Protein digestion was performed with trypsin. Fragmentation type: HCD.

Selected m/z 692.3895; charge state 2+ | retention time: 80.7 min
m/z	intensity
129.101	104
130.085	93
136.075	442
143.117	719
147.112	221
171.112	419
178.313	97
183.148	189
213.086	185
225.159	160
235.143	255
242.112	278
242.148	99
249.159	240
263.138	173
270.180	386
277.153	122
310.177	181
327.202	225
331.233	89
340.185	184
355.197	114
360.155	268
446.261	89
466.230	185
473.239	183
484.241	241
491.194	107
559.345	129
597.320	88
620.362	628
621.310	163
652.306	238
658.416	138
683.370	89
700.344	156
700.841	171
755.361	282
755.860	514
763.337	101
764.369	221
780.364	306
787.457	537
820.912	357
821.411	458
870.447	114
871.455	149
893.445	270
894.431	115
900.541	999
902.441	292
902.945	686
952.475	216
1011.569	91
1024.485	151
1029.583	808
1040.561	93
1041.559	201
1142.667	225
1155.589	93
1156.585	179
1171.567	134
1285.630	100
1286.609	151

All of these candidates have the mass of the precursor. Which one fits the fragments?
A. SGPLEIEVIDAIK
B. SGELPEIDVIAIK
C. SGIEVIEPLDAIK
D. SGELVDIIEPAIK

Answer: A, SGPLEIEVIDAIK.

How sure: 99%
Ions assigned: y1-H2O (129.10); y1-NH3 (130.09); y1 (147.11); b3 (242.11); a4 (327.20); y3 (331.23); int PLE (340.19); b4 (355.20); y4 (446.26); b5-H2O (466.23); b5 (484.24); y5 (559.35); b6 (597.32); y11^2 (620.36); y6 (658.42); y7 (787.46); y8 (900.54); y9-H2O (1011.57); y9 (1029.58); y10 (1142.67)